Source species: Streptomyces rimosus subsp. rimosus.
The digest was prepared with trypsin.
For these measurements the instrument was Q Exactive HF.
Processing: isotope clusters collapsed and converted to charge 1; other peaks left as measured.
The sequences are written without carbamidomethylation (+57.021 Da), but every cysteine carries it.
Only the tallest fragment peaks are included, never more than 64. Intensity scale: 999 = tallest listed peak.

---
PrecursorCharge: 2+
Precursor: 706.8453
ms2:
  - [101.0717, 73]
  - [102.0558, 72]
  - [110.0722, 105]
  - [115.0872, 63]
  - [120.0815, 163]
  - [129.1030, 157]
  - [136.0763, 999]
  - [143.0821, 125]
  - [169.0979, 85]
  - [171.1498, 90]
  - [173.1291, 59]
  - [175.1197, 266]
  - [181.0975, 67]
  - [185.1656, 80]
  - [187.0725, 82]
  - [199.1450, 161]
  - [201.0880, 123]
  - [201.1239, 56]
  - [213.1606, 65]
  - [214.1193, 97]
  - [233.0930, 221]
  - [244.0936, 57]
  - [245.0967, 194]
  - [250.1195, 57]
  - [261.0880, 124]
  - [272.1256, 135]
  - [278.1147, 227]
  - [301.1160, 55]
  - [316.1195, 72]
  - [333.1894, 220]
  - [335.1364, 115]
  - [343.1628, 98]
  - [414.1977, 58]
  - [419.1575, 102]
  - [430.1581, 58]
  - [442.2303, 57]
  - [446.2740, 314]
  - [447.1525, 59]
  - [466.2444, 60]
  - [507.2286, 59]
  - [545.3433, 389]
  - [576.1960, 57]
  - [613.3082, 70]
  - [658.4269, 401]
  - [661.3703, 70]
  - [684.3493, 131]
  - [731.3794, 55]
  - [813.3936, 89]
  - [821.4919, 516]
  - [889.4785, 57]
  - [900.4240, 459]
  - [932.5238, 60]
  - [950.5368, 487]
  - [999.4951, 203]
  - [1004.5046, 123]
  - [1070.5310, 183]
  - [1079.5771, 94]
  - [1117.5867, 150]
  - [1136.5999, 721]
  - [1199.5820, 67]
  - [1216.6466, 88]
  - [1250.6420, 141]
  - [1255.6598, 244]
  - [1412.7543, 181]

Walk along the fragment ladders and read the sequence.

For the precursor at m/z 706.8453 in charge state 2+, the neutral mass is 1411.676 Da.

y ladder from the C-terminus, baseline water + proton = 19.018:
y1 175.1197: +156.1019 = R
y? 466.2444: +291.1247 = possibly Q + Y (order not shown)
y? 613.3082: +147.0638 = F
y? 684.3493: +71.0411 = A
y? 813.3936: +129.0443 = E
y? 900.4240: +87.0304 = S
y? 999.4951: +99.0711 = V
y? 1070.5310: +71.0359 = A
y? 1199.5820: +129.0510 = E
Step from the last y ion to MH+: 213.10 = possibly N + V (order not shown)

b series, read from the N-terminus, starting from a proton (1.007):
b2 143.0821: +142.0748 = tentatively A + A
b3 214.1193: +71.0372 = A
b4 343.1628: +129.0435 = E
b5 414.1977: +71.0349 = A

So far the sequence reads <gap 142.0748>AEAVSEAF<gap 291.1247>R, with masses in place of the unread parts.

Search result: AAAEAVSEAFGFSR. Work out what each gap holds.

The gap of 142.0748 is AA, calculated 142.074.
The gap of 291.1247 is GFS, calculated 291.122.
The whole peptide comes to 1411.673 Da, against 1411.676 measured.

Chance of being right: 0.99
Matched peaks: 102.0558 -> imm E | 115.0872 -> a(2) | 120.0815 -> imm F | 143.0821 -> b(2) | 175.1197 -> y(1) | 214.1193 -> b(3) | 272.1256 -> int AAE | 343.1628 -> b(4) | 414.1977 -> b(5) | 466.2444 -> y(4) | 613.3082 -> y(5) | 684.3493 -> y(6) | 813.3936 -> y(7) | 900.4240 -> y(8) | 999.4951 -> y(9) | 1070.5310 -> y(10) | 1199.5820 -> y(11)